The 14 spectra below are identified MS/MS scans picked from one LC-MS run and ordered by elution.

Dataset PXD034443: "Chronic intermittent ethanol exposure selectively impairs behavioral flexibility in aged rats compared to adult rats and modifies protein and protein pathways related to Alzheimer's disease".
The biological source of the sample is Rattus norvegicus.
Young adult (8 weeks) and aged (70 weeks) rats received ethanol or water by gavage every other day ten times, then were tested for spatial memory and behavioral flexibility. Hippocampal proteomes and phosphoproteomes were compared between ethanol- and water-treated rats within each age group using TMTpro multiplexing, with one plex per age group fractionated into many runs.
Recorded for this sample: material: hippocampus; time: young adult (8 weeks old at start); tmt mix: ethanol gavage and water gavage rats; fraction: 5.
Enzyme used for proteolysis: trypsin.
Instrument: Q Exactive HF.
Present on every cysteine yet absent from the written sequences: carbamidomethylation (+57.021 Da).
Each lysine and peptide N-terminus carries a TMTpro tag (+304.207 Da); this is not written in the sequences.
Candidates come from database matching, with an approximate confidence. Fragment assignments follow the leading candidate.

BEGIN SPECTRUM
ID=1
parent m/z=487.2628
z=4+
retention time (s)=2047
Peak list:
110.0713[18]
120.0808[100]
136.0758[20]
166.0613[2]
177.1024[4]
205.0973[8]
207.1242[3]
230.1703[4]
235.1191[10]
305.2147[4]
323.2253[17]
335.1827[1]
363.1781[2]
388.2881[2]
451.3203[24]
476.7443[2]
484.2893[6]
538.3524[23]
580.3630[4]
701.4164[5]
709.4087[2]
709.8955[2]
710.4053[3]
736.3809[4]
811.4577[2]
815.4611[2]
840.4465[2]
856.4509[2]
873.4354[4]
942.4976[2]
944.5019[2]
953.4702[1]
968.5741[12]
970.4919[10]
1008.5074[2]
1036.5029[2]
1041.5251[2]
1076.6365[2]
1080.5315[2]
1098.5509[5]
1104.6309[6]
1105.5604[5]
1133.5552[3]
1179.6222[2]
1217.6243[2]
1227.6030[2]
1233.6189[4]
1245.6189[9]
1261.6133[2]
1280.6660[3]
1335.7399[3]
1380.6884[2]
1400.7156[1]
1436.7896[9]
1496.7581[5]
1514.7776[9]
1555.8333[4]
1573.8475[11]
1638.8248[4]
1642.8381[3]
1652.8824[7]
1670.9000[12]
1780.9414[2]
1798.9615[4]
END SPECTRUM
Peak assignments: {"y1": 451.3203, "y2": 538.3524, "y3": 701.4164, "y4": 815.4611, "y5": 944.5019, "b9": 1245.6189, "b9-H2O": 1227.6030, "a9": 1217.6243, "int(PH-CO)": 207.1242, "int(PH)": 235.1191, "int(GAPH)": 363.1781, "H immonium": 110.0713, "F immonium": 120.0808, "Y immonium": 136.0758, "intact tag": 305.2147}
Peptide matches:
- FGAPHTSENYSK (high, 90%)

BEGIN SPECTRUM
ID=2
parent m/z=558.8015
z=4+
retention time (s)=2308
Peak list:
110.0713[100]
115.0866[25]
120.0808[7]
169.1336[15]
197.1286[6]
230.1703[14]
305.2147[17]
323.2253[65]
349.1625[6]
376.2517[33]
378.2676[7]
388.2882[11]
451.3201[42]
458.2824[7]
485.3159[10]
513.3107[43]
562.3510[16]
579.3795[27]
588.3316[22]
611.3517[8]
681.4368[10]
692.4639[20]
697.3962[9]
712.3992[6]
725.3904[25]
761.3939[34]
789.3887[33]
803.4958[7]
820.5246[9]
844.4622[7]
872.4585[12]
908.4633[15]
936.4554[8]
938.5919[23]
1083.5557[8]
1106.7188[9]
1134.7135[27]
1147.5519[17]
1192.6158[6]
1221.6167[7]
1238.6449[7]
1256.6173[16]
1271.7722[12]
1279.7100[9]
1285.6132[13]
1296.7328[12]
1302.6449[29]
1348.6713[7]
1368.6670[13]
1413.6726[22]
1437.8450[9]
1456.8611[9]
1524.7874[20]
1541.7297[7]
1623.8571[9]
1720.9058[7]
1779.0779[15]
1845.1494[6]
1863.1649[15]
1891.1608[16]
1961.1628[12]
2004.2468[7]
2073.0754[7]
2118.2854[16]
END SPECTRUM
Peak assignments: {"y1": 451.3201, "y2": 579.3795, "y3": 692.4639, "y4": 820.5246, "y8": 1296.7328, "b1": 376.2517, "b4": 789.3887, "b5": 936.4554, "b7": 1147.5519, "y2-NH3": 562.3510, "y4-NH3": 803.4958, "y8-NH3": 1279.7100, "b3-CH4SO": 588.3316, "b4-CH4SO": 725.3904, "b5-CH4SO": 872.4585, "b7-CH4SO": 1083.5557, "b9-CH4SO": 1348.6713, "a4": 761.3939, "a5": 908.4633, "int(PNH)": 349.1625, "H immonium": 110.0713, "F immonium": 120.0808, "intact tag": 305.2147}
Peptide matches:
- AM[+15.9949]EHFPNHQQLQK (very high, 99%)

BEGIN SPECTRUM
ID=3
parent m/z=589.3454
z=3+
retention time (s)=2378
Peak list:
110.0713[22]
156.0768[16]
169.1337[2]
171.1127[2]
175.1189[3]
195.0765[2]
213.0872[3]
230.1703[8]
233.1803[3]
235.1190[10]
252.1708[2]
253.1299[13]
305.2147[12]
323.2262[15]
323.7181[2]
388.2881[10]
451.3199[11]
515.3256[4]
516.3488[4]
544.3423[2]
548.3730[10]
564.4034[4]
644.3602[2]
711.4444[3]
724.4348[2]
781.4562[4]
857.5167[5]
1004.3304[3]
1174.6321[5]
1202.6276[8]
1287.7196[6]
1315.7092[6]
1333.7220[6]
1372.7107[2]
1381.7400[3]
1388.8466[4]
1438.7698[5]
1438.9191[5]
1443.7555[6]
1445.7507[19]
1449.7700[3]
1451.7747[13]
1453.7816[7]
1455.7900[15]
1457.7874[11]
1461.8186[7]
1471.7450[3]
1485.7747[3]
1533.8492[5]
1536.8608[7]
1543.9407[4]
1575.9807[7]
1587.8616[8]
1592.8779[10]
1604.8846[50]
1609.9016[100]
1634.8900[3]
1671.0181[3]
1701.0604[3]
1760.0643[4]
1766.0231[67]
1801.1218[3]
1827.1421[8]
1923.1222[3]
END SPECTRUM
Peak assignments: {"y1": 451.3199, "y2": 564.4034, "y3": 724.4348, "y4": 781.4562, "b5": 857.5167, "b8": 1202.6276, "b9": 1315.7092, "b2-NH3": 515.3256, "b4-NH3": 711.4444, "a8": 1174.6321, "a9": 1287.7196, "p": 1766.0231, "intact tag": 305.2147}
Peptide matches:
- ARPVEQGCLK (high, 90%)

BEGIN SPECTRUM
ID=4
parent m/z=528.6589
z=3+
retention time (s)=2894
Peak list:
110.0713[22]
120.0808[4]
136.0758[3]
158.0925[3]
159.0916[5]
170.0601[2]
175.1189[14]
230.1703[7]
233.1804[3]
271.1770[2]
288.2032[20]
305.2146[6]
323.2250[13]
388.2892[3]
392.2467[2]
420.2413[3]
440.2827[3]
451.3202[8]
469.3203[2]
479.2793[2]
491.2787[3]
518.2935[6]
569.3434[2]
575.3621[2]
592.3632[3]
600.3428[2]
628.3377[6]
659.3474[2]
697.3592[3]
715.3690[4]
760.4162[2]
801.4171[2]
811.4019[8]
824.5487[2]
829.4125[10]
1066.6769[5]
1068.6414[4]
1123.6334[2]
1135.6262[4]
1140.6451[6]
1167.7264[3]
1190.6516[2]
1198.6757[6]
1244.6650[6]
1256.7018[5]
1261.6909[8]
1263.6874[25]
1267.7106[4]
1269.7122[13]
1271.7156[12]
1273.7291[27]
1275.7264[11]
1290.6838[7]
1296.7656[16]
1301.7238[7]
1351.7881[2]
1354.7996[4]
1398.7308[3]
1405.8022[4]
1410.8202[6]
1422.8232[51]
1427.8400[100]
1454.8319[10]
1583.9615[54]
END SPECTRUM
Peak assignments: {"y1": 175.1189, "y2": 288.2032, "y4": 518.2935, "y6": 760.4162, "b1": 392.2467, "b2": 824.5487, "b3^2+": 469.3203, "b4": 1066.6769, "b5": 1167.7264, "b6": 1296.7656, "y1-NH3": 158.0925, "y2-NH3": 271.1770, "b5-H2O^2+": 575.3621, "p": 1583.9615, "intact tag": 305.2146}
Peptide matches:
- SKIETELR (high, 90%)

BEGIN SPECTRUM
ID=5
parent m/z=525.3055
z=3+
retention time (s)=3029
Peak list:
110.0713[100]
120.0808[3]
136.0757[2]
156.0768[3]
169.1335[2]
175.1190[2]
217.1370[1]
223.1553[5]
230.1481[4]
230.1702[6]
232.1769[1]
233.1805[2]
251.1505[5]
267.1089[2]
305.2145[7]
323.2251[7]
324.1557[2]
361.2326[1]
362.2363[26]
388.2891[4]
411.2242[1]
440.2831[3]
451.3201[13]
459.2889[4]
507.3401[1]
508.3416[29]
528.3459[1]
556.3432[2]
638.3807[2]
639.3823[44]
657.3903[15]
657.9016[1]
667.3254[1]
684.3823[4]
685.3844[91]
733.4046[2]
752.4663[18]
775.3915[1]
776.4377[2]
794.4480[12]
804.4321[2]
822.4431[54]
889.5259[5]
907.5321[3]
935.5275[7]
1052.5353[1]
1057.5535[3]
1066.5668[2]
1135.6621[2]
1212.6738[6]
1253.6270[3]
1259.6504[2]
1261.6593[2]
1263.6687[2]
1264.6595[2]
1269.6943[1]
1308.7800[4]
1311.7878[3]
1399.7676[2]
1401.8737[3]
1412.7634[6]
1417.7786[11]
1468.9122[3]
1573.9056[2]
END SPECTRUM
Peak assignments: {"y1": 451.3201, "y2": 508.3416, "y3": 639.3823, "y4": 752.4663, "y5": 889.5259, "y8": 1212.6738, "b1": 362.2363, "b2": 459.2889, "b3": 556.3432, "b4": 685.3844, "b5": 822.4431, "b6": 935.5275, "b7": 1066.5668, "b5-H2O": 804.4321, "a3": 528.3459, "a4": 657.3903, "a5": 794.4480, "a6": 907.5321, "p": 1573.9056, "int(HL-CO)": 223.1553, "int(HL)": 251.1505, "int(EH)": 267.1089, "int(PPE)": 324.1557, "H immonium": 110.0713, "intact tag": 305.2145}
Peptide matches:
- GPPEHLMGK (very high, 99%)

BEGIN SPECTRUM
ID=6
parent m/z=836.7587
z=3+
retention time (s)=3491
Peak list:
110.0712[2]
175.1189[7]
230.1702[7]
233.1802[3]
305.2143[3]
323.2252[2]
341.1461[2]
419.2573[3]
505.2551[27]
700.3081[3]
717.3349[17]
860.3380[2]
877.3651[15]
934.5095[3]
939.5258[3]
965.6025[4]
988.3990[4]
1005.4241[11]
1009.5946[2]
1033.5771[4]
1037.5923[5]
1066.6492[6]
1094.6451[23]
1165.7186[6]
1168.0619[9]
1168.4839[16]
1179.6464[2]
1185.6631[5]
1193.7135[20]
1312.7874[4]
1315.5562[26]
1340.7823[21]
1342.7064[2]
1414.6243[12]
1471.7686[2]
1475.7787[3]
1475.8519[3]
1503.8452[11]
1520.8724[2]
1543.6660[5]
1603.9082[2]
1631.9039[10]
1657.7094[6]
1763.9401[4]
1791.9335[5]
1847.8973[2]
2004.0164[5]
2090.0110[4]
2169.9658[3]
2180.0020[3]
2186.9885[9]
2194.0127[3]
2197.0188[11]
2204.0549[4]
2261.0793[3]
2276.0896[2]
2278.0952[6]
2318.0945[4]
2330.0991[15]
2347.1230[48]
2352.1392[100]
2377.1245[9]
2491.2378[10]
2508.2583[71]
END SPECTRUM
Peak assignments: {"y1": 175.1189, "y4": 505.2551, "y6": 717.3349, "y7": 877.3651, "y8": 1005.4241, "y9": 1168.4839, "y10": 1315.5562, "y11": 1414.6243, "y12": 1543.6660, "y13": 1657.7094, "y14": 2090.0110, "b1": 419.2573, "b3": 965.6025, "b4": 1094.6451, "b5": 1193.7135, "b6": 1340.7823, "b7": 1503.8452, "b8": 1631.9039, "b9": 1791.9335, "b11": 2004.0164, "y6-NH3": 700.3081, "y7-NH3": 860.3380, "y8-NH3": 988.3990, "a4": 1066.6492, "a5": 1165.7186, "a6": 1312.7874, "a7": 1475.8519, "a8": 1603.9082, "a9": 1763.9401, "p": 2508.2583, "int(PDQ)": 341.1461, "intact tag": 305.2143}
Peptide matches:
- NKNEVFYQCPDQMAR (very high, 99%)

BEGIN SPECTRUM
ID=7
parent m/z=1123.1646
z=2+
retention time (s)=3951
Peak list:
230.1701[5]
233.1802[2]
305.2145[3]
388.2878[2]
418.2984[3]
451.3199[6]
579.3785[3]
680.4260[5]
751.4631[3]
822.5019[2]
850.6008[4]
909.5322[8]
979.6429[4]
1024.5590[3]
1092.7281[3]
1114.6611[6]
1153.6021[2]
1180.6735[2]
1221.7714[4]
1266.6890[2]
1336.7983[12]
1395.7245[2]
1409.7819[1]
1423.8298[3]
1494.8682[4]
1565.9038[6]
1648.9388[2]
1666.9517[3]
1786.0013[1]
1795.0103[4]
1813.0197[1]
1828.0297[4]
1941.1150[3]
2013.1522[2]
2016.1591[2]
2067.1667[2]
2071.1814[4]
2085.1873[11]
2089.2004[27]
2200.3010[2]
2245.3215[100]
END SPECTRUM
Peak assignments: {"y1": 451.3199, "y2": 579.3785, "y3": 680.4260, "y4": 751.4631, "y5": 822.5019, "y6": 909.5322, "y7": 1024.5590, "y8": 1153.6021, "y9": 1266.6890, "y10": 1395.7245, "y11": 1828.0297, "b1": 418.2984, "b2": 850.6008, "b3": 979.6429, "b4": 1092.7281, "b5": 1221.7714, "b6": 1336.7983, "b7": 1423.8298, "b8": 1494.8682, "b9": 1565.9038, "b10": 1666.9517, "b11": 1795.0103, "b10-H2O": 1648.9388, "p-NH3^2+": 1114.6611, "p": 2245.3215, "intact tag": 305.2145}
Peptide matches:
- LKELEDSAATQK (very high, 99%)

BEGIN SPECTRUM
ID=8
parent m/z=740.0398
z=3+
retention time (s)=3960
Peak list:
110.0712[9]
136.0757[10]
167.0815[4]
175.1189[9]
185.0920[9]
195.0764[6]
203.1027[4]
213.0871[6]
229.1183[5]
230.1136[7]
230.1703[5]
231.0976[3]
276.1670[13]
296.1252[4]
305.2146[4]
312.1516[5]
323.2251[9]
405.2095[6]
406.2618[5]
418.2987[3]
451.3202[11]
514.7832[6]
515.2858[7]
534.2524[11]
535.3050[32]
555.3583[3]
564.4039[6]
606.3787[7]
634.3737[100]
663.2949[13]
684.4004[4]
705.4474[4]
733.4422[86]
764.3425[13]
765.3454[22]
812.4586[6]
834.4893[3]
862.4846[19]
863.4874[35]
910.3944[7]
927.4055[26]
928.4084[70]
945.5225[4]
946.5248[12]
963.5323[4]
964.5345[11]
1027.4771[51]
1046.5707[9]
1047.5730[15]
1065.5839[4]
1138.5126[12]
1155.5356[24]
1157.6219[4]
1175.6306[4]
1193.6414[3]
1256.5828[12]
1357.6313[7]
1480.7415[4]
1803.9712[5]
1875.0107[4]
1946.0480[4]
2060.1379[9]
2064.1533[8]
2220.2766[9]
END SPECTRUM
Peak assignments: {"y1": 175.1189, "y2": 276.1670, "y3": 405.2095, "y4": 534.2524, "y5": 663.2949, "y6": 764.3425, "y7": 927.4055, "b1": 406.2618, "b2": 535.3050, "b3": 634.3737, "b4": 733.4422, "b5": 862.4846, "b6": 963.5323, "b6-H2O": 945.5225, "b7-H2O": 1046.5707, "a3": 606.3787, "a4": 705.4474, "a5": 834.4893, "int(TT-H2O)": 185.0920, "int(TT)": 203.1027, "int(ET-H2O)": 213.0871, "int(EV)": 229.1183, "int(TQ)": 230.1136, "int(ET)": 231.0976, "Y immonium": 136.0757, "intact tag": 305.2146}
Peptide matches:
- TEVVETTQVYTEEETR (very high, 99%)

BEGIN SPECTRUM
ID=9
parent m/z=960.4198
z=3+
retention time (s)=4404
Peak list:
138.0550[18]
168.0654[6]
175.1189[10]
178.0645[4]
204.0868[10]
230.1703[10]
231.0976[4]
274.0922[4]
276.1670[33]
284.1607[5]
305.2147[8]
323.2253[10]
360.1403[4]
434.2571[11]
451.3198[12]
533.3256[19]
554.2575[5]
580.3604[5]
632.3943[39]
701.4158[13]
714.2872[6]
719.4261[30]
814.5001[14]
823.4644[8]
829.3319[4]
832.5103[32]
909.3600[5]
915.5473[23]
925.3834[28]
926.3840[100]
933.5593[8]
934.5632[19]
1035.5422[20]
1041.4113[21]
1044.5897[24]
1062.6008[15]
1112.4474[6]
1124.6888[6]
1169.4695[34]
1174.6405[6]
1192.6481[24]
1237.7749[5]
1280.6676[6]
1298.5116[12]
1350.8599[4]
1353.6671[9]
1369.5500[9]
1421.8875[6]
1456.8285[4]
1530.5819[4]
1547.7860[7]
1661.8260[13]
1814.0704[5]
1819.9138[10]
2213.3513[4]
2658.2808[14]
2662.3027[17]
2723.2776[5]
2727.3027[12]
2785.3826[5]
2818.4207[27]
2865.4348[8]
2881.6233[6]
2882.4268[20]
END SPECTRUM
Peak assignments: {"y1": 175.1189, "y2": 276.1670, "y4": 554.2575, "y5": 714.2872, "y7": 925.3834, "b1": 434.2571, "b2": 533.3256, "b3": 632.3943, "b4": 719.4261, "b5": 832.5103, "b6": 933.5593, "b7": 1062.6008, "b4-H2O": 701.4158, "b5-H2O": 814.5001, "b6-H2O": 915.5473, "b7-H2O": 1044.5897, "int(TEE)": 360.1403, "intact tag": 305.2147}
Peptide matches:
- EVVSLTEECCAEGADPNCYDTR (very high, 99%)

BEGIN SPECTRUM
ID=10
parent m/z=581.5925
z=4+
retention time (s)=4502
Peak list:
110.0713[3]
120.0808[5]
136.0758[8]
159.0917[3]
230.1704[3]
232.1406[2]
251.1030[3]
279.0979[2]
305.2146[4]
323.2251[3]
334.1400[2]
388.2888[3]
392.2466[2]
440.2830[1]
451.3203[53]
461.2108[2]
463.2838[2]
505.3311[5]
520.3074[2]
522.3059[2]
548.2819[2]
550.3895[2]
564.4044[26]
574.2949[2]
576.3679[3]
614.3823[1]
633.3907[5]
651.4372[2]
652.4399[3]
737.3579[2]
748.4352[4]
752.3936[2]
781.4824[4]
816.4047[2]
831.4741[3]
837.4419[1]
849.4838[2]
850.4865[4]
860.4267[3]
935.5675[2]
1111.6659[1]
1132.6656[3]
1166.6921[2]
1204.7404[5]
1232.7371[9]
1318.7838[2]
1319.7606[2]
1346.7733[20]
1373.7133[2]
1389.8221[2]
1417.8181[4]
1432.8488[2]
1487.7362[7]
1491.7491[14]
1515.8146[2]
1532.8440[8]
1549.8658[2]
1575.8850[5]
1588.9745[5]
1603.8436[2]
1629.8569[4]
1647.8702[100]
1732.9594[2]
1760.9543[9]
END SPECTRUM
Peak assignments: {"y1": 451.3203, "y2": 564.4044, "b1": 392.2466, "b2": 505.3311, "b3": 576.3679, "b8": 1132.6656, "intact tag": 305.2146}
Peptide matches:
- SLATTRPTVNADDLLK (high, 90%)

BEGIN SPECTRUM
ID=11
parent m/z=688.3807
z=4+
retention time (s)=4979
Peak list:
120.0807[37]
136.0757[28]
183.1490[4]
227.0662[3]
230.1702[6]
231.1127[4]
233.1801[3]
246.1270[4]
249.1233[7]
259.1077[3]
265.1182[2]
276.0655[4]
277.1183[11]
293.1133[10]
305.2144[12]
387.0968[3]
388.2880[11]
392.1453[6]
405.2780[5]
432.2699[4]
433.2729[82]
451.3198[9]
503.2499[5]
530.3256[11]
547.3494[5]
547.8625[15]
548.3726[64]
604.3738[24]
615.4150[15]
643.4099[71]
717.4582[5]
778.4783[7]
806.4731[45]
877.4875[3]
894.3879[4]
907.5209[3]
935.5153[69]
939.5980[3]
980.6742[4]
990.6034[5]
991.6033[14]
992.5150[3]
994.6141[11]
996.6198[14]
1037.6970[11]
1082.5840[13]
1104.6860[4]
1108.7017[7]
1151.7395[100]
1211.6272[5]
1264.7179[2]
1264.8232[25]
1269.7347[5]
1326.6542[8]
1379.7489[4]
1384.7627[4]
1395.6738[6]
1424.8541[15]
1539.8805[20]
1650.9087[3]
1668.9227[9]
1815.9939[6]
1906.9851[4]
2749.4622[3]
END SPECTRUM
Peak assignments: {"y1": 451.3198, "y2": 548.3726, "y3": 980.6742, "y4": 1037.6970, "y5^2+": 547.8625, "y6": 1151.7395, "y7": 1264.8232, "y8": 1424.8541, "y9": 1539.8805, "y10": 1668.9227, "y11": 1815.9939, "b1": 433.2729, "b2": 530.3256, "b3": 643.4099, "b4": 806.4731, "b5": 935.5153, "b6": 1082.5840, "b7": 1211.6272, "b8": 1326.6542, "y10-H2O": 1650.9087, "a1": 405.2780, "a3": 615.4150, "a4": 778.4783, "a5": 907.5209, "int(EF-CO)": 249.1233, "int(EF-H2O)": 259.1077, "int(YE-CO)": 265.1182, "int(DC)": 276.0655, "int(EF)": 277.1183, "int(YE)": 293.1133, "int(FED)": 392.1453, "int(PLYE)": 503.2499, "int(GGK)": 547.3494, "int(GGGK)": 604.3738, "F immonium": 120.0807, "Y immonium": 136.0757, "intact tag": 305.2144}
Peptide matches:
- QPLYEFEDCLGGGKPK (very high, 99%)

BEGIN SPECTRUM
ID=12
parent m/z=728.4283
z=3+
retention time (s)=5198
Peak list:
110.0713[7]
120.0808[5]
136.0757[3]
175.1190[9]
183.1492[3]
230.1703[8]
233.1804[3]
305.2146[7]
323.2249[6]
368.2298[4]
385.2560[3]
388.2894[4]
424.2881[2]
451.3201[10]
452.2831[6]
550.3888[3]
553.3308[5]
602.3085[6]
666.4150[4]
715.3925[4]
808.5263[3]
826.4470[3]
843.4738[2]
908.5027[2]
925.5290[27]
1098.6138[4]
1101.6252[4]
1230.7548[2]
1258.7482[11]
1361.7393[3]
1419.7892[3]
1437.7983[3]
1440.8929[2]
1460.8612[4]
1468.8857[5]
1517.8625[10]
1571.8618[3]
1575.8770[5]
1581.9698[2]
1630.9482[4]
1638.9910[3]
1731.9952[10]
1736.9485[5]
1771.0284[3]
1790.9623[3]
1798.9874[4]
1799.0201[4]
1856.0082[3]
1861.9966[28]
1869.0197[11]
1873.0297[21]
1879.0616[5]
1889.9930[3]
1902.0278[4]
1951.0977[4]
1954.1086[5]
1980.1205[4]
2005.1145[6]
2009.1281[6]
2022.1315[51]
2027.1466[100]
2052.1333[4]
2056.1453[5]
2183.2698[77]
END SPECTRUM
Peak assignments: {"y1": 175.1190, "y3": 385.2560, "y5": 602.3085, "y6": 715.3925, "y8": 925.5290, "y10": 1517.8625, "y11": 1630.9482, "y12": 1731.9952, "b1": 452.2831, "b2": 553.3308, "b3": 666.4150, "b4": 826.4470, "b5": 1258.7482, "b7": 1468.8857, "b8": 1581.9698, "b9": 1638.9910, "b10": 1799.0201, "y3-NH3": 368.2298, "y8-NH3": 908.5027, "b11-NH3": 1879.0616, "a1": 424.2881, "a5": 1230.7548, "a7": 1440.8929, "a10": 1771.0284, "p": 2183.2698, "F immonium": 120.0808, "intact tag": 305.2146}
Peptide matches:
- FTICKPLLGCPIR (very high, 99%)

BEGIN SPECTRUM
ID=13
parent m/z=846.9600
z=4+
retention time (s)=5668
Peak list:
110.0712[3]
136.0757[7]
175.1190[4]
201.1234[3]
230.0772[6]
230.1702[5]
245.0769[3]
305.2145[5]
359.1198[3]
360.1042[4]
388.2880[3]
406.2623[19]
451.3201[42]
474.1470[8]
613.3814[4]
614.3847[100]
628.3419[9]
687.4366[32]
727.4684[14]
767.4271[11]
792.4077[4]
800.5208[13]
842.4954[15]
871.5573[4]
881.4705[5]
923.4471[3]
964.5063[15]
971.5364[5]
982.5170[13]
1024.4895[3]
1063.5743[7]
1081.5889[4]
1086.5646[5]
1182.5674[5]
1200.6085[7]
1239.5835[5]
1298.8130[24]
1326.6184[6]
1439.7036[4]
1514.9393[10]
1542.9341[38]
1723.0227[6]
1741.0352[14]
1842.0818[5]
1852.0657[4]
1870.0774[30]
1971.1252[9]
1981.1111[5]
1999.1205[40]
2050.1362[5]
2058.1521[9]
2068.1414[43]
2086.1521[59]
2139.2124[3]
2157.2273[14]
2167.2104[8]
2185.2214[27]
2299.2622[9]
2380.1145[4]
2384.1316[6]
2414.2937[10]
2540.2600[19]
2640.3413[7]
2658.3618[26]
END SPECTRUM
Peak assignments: {"y1": 451.3201, "y2": 614.3847, "y3": 727.4684, "y4": 842.4954, "y5": 971.5364, "y6": 1086.5646, "y7": 1200.6085, "b1": 406.2623, "b4": 687.4366, "b5": 800.5208, "b6": 871.5573, "b10": 1298.8130, "b12": 1542.9341, "b14": 1741.0352, "b15": 1870.0774, "b16": 1999.1205, "b17": 2086.1521, "b18": 2185.2214, "b19": 2299.2622, "b20": 2414.2937, "b22": 2658.3618, "b14-H2O": 1723.0227, "b15-H2O": 1852.0657, "b16-H2O": 1981.1111, "b17-H2O": 2068.1414, "b18-H2O": 2167.2104, "b22-H2O": 2640.3413, "a12": 1514.9393, "a15": 1842.0818, "a16": 1971.1252, "a17": 2058.1521, "a18": 2157.2273, "int(ND)": 230.0772, "int(DE)": 245.0769, "int(NDE)": 359.1198, "int(DED)": 360.1042, "int(NDED)": 474.1470, "Y immonium": 136.0757, "intact tag": 305.2145}
Peptide matches:
- TPIALATGIRPFPTEESVNDEDIYK (very high, 99%)

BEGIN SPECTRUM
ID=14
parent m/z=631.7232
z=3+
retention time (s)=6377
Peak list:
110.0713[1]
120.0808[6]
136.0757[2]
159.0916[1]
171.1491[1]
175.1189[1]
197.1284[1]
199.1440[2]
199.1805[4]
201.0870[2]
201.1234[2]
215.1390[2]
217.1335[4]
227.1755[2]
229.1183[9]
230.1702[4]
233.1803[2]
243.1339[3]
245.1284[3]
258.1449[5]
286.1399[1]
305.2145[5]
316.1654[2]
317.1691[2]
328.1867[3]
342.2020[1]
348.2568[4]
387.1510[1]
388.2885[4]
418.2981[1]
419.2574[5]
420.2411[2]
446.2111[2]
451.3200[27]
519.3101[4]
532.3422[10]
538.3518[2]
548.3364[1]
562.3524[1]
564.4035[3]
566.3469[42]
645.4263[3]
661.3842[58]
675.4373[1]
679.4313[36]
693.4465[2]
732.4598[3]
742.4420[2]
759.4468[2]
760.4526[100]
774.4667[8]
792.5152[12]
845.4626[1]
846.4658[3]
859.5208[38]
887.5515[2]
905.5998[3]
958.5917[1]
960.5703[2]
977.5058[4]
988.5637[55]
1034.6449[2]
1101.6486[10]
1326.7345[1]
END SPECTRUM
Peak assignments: {"y1": 451.3200, "y2": 566.3469, "y3": 679.4313, "y4": 792.5152, "y5": 905.5998, "y6": 1034.6449, "b1": 419.2574, "b2": 532.3422, "b3": 661.3842, "b4": 760.4526, "b5": 859.5208, "b6": 988.5637, "b7": 1101.6486, "y2-H2O": 548.3364, "b4-H2O": 742.4420, "a4": 732.4598, "a6": 960.5703, "int(VV-CO)": 171.1491, "int(VV)": 199.1440, "int(LL-CO)": 199.1805, "int(EV-CO)": 201.1234, "int(IE-CO)": 215.1390, "int(LL)": 227.1755, "int(EV)": 229.1183, "int(IE)": 243.1339, "int(EVV)": 328.1867, "int(IEV)": 342.2020, "intact tag": 305.2145}
Peptide matches:
- NIEVVELLLDK (very high, 99%)